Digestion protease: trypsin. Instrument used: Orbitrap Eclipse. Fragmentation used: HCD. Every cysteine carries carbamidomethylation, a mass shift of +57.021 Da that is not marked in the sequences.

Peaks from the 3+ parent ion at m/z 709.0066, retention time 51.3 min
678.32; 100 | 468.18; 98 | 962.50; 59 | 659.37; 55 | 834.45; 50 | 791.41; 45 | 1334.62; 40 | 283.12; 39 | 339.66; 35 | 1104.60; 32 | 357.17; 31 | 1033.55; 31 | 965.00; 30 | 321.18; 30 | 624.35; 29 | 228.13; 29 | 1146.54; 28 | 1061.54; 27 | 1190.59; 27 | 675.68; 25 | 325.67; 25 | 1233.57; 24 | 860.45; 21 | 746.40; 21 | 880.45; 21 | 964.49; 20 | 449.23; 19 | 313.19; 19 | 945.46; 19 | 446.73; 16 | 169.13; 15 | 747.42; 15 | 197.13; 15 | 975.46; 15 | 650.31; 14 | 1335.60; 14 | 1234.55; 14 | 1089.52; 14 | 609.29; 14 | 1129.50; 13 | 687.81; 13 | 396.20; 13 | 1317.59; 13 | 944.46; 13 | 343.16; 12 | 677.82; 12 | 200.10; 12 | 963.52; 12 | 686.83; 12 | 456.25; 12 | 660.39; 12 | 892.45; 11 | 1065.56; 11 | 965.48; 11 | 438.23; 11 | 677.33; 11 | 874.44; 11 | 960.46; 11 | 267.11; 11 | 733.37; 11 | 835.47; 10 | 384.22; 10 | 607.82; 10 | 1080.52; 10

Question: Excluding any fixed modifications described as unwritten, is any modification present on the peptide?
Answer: None.

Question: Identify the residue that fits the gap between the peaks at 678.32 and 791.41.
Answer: That is a gap of 113.09, so it matches leucine or isoleucine (L/I) (residue mass 113.08).

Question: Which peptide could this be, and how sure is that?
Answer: HESNPLITSGNDNSPIQSSK [very strong, 99%]

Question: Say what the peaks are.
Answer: y3 321.18 | y4 449.23 | y6 659.37 | y7 746.40 | y8 860.45 | y9 975.46 | y10 1089.52 | y11 1146.54 | y12 1233.57 | y13 1334.62 | b2 267.11 | b4 468.18 | b5^2+ 283.12 | b6 678.32 | b6^2+ 339.66 | b7 791.41 | b7^2+ 396.20 | b8 892.45 | b8^2+ 446.73 | y11-NH3 1129.50 | y13-NH3 1317.59 | b8-H2O 874.44

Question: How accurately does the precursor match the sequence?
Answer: Calculation gives m/z 709.0101, hence an error of -4.9 ppm.

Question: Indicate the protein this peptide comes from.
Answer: Trans-Golgi network integral membrane protein 2 (Tgoln2, A0A9J7GGY1), residues 164 to 183.

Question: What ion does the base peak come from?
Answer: m/z 678.32 is identified as b6, representing the first 6 residues (HESNPL), charge 1+.

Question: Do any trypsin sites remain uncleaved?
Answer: It has none.